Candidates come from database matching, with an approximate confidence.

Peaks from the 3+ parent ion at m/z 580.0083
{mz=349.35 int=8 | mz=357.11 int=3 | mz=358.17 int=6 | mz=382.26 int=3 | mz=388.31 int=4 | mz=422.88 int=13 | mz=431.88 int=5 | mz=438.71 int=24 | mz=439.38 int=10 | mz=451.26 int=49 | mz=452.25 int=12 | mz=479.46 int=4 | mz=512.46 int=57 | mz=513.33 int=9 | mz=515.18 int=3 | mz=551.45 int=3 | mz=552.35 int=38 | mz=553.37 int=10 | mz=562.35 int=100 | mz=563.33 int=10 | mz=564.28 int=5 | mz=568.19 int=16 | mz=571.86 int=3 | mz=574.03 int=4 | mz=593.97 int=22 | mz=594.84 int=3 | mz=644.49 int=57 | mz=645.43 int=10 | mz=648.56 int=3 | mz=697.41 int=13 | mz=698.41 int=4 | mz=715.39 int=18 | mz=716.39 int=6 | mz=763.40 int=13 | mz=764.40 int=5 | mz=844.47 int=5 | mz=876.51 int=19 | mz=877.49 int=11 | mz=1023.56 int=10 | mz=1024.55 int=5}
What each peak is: y3^2+ (358.17) | b4^2+ (382.26) | y4-18^2+ (422.88) | y4^2+ (431.88) | b5^2+ (438.71) | y1 (451.26) | y5-18^2+ (479.46) | b6^2+ (512.46) | y2 (552.35) | y2 isotope (553.37) | precursor-18^3+ (574.03) | b7^2+ (593.97) | b8^2+ (644.49) | y3-18 (697.41) | y3 (715.39) | y3 isotope (716.39) | b4 (763.40) | b4 isotope (764.40) | y4-18 (844.47) | b5 (876.51) | b5 isotope (877.49) | b6 (1023.56) | b6 isotope (1024.55)
Leading candidate: [TMTpro]-FPVDIFYTK[TMTpro], very strong
Elemental formula: C73[13C]14H130N12[15N]4O20
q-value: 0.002
From protein: Pre-mRNA-splicing factor ATP-dependent RNA helicase DHX16 (DHX16, O60231)
Protein positions: 577-585
Taxon: Homo sapiens
Observed mass: 1737.003 Da

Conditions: This sample is of Homo sapiens origin. Sample conditions: material: retina (macular punch inferior to fovea); mixed in multiplex: post-mortem interval 12 h and 18 h, 7 donors; fraction: high pH fraction 35% acetonitrile. The enzyme used for digestion was trypsin. The measurements used Orbitrap Eclipse as the mass spectrometer and CID for fragmentation. Fragment tolerance: 0.5 m/z.